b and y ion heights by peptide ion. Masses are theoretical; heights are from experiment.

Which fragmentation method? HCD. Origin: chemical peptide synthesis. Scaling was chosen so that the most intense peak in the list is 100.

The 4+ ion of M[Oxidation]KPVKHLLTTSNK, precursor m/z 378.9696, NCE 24
147.113	15	y1
174.598	3	y3(2+)
225.121	11	y4(2+)
261.156	26	y2
275.645	9	y5(2+)
276.138	15	b2
284.170	2	b7(3+)
321.865	14	b8(3+)
348.188	87	y3
355.548	7	b9(3+)
369.210	24	b6(2+)
418.241	3	b11(3+)
425.752	100	b7(2+)
449.235	88	y4
472.259	3	b4
482.294	26	b8(2+)
532.818	11	b9(2+)
550.283	100	y5
583.342	4	b10(2+)
600.354	4	b5
626.858	2	b11(2+)
663.367	4	y6
776.451	2	y7
850.497	2	b7

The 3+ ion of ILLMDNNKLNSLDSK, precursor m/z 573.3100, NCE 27
147.113	3	y1
227.175	25	b2
234.145	10	y2
340.259	4	b3
349.172	2	y3
462.256	1	y4
549.288	3	y5
566.801	4	y10(2+)
624.315	13	y11(2+)
663.331	4	y6
689.835	27	y12(2+)
746.377	100	y13(2+)
776.415	4	y7
802.919	27	y14(2+)
904.510	1	y8
1018.553	1	y9
1132.596	1	y10
1247.623	2	y11

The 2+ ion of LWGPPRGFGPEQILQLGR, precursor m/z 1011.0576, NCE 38
175.119	100	y1
232.140	33	y2
300.171	30	b2
345.224	25	y3
357.192	28	b3
661.836	25	b12(2+)
707.399	21	b6
827.510	41	y7
861.476	42	y16(2+)
1053.605	32	y9
1110.627	74	y10
1194.605	46	b11
1257.695	37	y11
1314.716	91	y12
1322.664	34	b12

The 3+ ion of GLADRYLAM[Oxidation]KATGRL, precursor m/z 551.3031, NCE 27
132.102	3	y1
171.113	22	b2
242.150	4	b3
323.206	13	y6(2+)
338.674	2	b6(2+)
345.224	9	y3
395.216	4	b7(2+)
396.723	23	y7(2+)
430.735	5	b8(2+)
432.242	14	y8(2+)
446.272	49	y4
504.253	5	b9(2+)
513.278	4	b5
517.309	100	y5
568.300	9	b10(2+)
570.316	3	y10(2+)
603.819	25	b11(2+)
645.404	35	y6
648.366	10	y11(2+)
654.342	2	b12(2+)
676.341	9	b6
705.880	19	y12(2+)
741.398	77	y13(2+)
789.425	22	b7
792.440	9	y7
860.462	36	b8
863.477	4	y8
1007.498	22	b9

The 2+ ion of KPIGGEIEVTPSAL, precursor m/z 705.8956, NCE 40
132.102	47	y1
203.139	45	y2
226.155	14	b2
290.171	24	y3
339.239	34	b3
387.224	94	y4
396.261	11	b4
412.729	5	b8(2+)
453.282	9	b5
488.271	13	y5
512.787	6	b10(2+)
582.325	47	b6
695.409	44	b7
824.451	100	b8
923.520	57	b9
1024.567	41	b10

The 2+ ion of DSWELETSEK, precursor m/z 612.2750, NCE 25
147.113	5	y1
203.066	15	b2
276.155	3	y2
363.187	12	y3
389.146	13	b3
464.235	20	y4
511.245	62	y8(2+)
518.188	21	b4
554.761	4	y9(2+)
593.278	44	y5
631.272	5	b5
706.362	92	y6
760.315	2	b6
835.404	100	y7
861.362	1	b7
1021.484	32	y8
1077.437	1	b9

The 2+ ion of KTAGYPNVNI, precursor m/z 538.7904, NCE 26
132.102	22	y1
230.150	2	b2
246.145	50	y2
301.187	4	b3
309.666	4	b6(2+)
345.213	5	y3
358.208	4	b4
366.687	13	b7(2+)
416.222	18	b8(2+)
473.243	4	b9(2+)
521.272	88	b5
556.309	41	y5
618.325	4	b6
719.372	2	y6
732.367	68	b7
831.436	100	b8
945.479	42	b9

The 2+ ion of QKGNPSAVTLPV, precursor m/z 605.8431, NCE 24
215.139	100	y2
328.223	5	y3
342.177	1	b7(2+)
391.711	2	b8(2+)
428.225	2	b4
429.271	1	y4
442.235	7	b9(2+)
498.777	4	b10(2+)
525.278	1	b5
528.339	1	y5
547.304	2	b11(2+)
612.310	1	b6
683.347	3	b7
782.416	5	b8
783.461	2	y8
883.463	7	b9
996.547	68	b10

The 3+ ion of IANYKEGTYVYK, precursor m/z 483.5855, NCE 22
147.113	2	y1
185.128	15	b2
286.658	1	y4(2+)
295.668	1	b5(2+)
299.171	1	b3
310.176	3	y2
337.181	1	y5(2+)
360.190	1	b6(2+)
388.701	1	b7(2+)
409.245	1	y3
430.213	1	y7(2+)
439.224	1	b8(2+)
462.235	1	b4
494.261	3	y8(2+)
520.756	1	b9(2+)
570.290	1	b10(2+)
572.308	2	y4
575.793	8	y9(2+)
590.330	1	b5
632.814	81	y10(2+)
651.822	1	b11(2+)
668.333	100	y11(2+)
673.356	1	y5
719.372	1	b6
730.377	3	y6
776.394	1	b7
859.420	4	y7
877.441	1	b8
987.515	2	y8
1040.505	1	b9
1139.573	1	b10
1150.578	1	y9

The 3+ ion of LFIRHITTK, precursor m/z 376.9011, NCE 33
147.113	100	y1
248.160	88	y2
261.160	20	b2
300.179	5	y5(2+)
334.206	17	b5(2+)
349.208	57	y3
378.230	8	y6(2+)
390.748	2	b6(2+)
434.772	48	y7(2+)
462.292	10	y4
508.306	62	y8(2+)
530.345	22	b4
599.351	10	y5
667.404	49	b5
755.452	10	y6
868.536	3	y7

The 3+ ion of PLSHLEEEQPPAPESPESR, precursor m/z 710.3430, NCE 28
175.119	2	y1
211.144	1	b2
262.151	4	y2
339.184	1	b6(2+)
391.194	1	y3
401.190	16	y7(2+)
403.706	2	b7(2+)
435.235	2	b4
436.709	1	y8(2+)
468.227	6	b8(2+)
485.235	4	y9(2+)
488.246	3	y4
532.256	16	b9(2+)
533.762	100	y10(2+)
548.319	3	b5
575.278	7	y5
580.783	7	b10(2+)
629.309	2	b11(2+)
664.828	2	b12(2+)
677.362	5	b6
704.321	4	y6
801.374	32	y7
806.404	5	b7
872.411	6	y8
934.439	1	b17(2+)
935.447	8	b8
969.464	22	y9
1063.505	32	b9
1066.516	12	y10
1328.648	3	b12

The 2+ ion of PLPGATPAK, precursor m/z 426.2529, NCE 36
147.113	19	y1
211.144	19	b2
218.150	11	y2
315.203	100	y3
321.184	29	y7(2+)
377.727	1	y8(2+)
416.250	12	y4
487.287	5	y5
537.303	1	b6
544.309	30	y6
641.362	56	y7
754.446	2	y8